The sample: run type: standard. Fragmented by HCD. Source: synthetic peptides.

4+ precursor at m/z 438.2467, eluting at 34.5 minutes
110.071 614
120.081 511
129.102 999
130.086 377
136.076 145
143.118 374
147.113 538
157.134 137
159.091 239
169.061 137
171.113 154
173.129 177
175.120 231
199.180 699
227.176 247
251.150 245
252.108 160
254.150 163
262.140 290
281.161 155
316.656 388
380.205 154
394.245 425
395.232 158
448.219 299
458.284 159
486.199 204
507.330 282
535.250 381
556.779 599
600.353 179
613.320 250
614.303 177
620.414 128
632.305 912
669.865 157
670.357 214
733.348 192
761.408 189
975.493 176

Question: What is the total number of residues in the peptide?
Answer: Number of residues: 15.

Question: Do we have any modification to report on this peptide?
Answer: No.

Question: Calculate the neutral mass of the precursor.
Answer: Taking the proton mass 1.00728 off the m/z and then multiplying by 4 gives 1748.958 Da.

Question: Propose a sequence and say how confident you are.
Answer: QGLLLLHNKTPSWDK
Estimated probability: 0.99

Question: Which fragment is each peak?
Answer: 129.102 = y1-H2O | 632.305 = y5 | 199.180 = int LL-CO | 110.071 = Imm-H | 556.779 = y9(2+) | 147.113 = y1 | 394.245 = b4-H2O | 316.656 = y5(2+) | 535.250 = y4 | 130.086 = y1-NH3 | 143.118 = int GL-CO | 448.219 = y3 | 262.140 = y2 | 507.330 = b5-H2O | 613.320 = y10(2+) | 227.176 = int LL | 251.150 = int LH | 159.091 = Imm-W | 486.199 = int PSWD | 733.348 = y6 | 975.493 = y8 | 252.108 = int HN | 395.232 = b4-NH3 | 669.865 = y11(2+) | 281.161 = b3-H2O | 171.113 = int GL | 380.205 = int HNK | 169.061 = b2-NH3 | 620.414 = b6-H2O

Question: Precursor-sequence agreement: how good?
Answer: Since the calculated m/z is 438.2466, the error works out to +0.2 ppm.

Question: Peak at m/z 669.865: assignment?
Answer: The signal at m/z 669.865 corresponds to y11(2+), namely the last 11 residues (LLHNKTPSWDK), charge 2+.

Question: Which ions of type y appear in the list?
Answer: y1, y2, y3, y4, y5, y6, y8, y9, y10 and y11.